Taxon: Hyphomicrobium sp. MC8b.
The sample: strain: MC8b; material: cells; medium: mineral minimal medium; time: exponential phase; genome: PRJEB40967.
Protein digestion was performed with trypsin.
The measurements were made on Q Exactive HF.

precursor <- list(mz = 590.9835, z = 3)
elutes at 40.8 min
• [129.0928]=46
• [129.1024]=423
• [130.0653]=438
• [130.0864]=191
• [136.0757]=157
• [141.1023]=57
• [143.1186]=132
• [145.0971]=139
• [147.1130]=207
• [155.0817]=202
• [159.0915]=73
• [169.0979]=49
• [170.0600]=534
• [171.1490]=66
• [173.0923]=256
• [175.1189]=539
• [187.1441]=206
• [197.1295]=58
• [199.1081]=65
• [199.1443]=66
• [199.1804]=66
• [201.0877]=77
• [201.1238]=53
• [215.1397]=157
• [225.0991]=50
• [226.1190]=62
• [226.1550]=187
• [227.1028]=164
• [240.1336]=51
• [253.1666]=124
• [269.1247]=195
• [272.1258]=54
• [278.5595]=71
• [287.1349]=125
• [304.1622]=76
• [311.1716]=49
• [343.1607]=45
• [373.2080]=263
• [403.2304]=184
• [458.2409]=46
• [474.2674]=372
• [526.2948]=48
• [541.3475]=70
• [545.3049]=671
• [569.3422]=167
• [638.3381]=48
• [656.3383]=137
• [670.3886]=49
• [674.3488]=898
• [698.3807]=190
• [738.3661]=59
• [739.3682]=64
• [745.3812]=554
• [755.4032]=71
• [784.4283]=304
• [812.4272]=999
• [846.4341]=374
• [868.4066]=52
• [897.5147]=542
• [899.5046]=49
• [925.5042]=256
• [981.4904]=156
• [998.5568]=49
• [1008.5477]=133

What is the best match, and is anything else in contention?
LREAVEGGLTAEAAVER
Confidence in the match: 99%
Other possibilities: none

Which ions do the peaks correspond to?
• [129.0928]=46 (unknown)
• [129.1024]=423 (unknown)
• [130.0653]=438 (unknown)
• [130.0864]=191 (unknown)
• [136.0757]=157 (unknown)
• [141.1023]=57 (unknown)
• [143.1186]=132 (unknown)
• [145.0971]=139 (int(TA-CO))
• [147.1130]=207 (unknown)
• [155.0817]=202 (int(TA-H2O))
• [159.0915]=73 (unknown)
• [169.0979]=49 (unknown)
• [170.0600]=534 (unknown)
• [171.1490]=66 (unknown)
• [173.0923]=256 (int(TA))
• [175.1189]=539 (y1)
• [187.1441]=206 (int(LT-CO))
• [197.1295]=58 (int(LT-H2O))
• [199.1081]=65 (unknown)
• [199.1443]=66 (unknown)
• [199.1804]=66 (unknown)
• [201.0877]=77 (int(EA))
• [201.1238]=53 (unknown)
• [215.1397]=157 (int(LT))
• [225.0991]=50 (unknown)
• [226.1190]=62 (unknown)
• [226.1550]=187 (unknown)
• [227.1028]=164 (unknown)
• [240.1336]=51 (unknown)
• [253.1666]=124 (b2-NH3)
• [269.1247]=195 (unknown)
• [272.1258]=54 (int(AEA))
• [278.5595]=71 (unknown)
• [287.1349]=125 (y2-NH3)
• [304.1622]=76 (y2)
• [311.1716]=49 (unknown)
• [343.1607]=45 (int(VEGG))
• [373.2080]=263 (unknown)
• [403.2304]=184 (y3)
• [458.2409]=46 (y14³⁺)
• [474.2674]=372 (y4)
• [526.2948]=48 (unknown)
• [541.3475]=70 (a5)
• [545.3049]=671 (y5)
• [569.3422]=167 (b5)
• [638.3381]=48 (unknown)
• [656.3383]=137 (y6-H2O)
• [670.3886]=49 (a6)
• [674.3488]=898 (y6)
• [698.3807]=190 (b6)
• [738.3661]=59 (unknown)
• [739.3682]=64 (unknown)
• [745.3812]=554 (y7)
• [755.4032]=71 (b7)
• [784.4283]=304 (a8)
• [812.4272]=999 (b8)
• [846.4341]=374 (y8)
• [868.4066]=52 (unknown)
• [897.5147]=542 (a9)
• [899.5046]=49 (unknown)
• [925.5042]=256 (b9)
• [981.4904]=156 (unknown)
• [998.5568]=49 (unknown)
• [1008.5477]=133 (b10-H2O)